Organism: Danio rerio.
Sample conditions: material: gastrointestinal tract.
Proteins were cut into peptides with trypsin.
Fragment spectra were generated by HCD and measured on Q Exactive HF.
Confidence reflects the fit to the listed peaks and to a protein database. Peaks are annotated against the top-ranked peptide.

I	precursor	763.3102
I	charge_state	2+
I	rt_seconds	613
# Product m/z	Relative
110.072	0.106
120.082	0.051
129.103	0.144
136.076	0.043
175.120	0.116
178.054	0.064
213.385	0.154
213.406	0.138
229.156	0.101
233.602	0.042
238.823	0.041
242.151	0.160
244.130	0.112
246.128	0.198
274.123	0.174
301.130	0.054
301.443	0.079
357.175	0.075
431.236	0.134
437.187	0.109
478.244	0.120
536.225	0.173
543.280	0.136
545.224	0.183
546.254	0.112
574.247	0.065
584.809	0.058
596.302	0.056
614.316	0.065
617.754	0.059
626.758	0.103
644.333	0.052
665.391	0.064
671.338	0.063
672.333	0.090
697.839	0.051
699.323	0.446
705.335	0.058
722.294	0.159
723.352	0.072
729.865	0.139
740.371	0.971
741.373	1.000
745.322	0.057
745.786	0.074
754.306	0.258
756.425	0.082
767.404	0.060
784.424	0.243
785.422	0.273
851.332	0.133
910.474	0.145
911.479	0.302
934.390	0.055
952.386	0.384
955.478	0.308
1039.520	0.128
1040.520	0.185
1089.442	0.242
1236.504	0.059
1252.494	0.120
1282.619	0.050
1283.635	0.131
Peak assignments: 175.120 y(1) +R, 536.225 y(4) +SC(+57.02)N, 722.294 y(6) +GE, 851.332 y(7) +E, 952.386 y(8) +T, 1089.442 y(9) +H, 545.224 y(9)^2, 1252.494 y(10) +Y, 626.758 y(10)^2, 274.123 b(2) +C(+57.02)L, 437.187 b(3) +Y, 574.247 b(4) +H, 617.754 y(10)-18^2, 246.128 a(2), 546.254 a(4), 754.306 parent-18^2, 110.072 imm. H, 136.076 imm. Y
Sequence: C(+57.02)LYHTEGESC(+57.02)NR [99%]
PTMs: carbamidomethylation on C1 and carbamidomethylation on C10; Chemical formula: C60H92N20O23S2; Calculated monoisotopic mass: 1524.6086 Da; Explained intensity: 28%; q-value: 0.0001; Protein: Laminin subunit beta-1 (lamb1a, Q8JHV7); Taxon: Danio rerio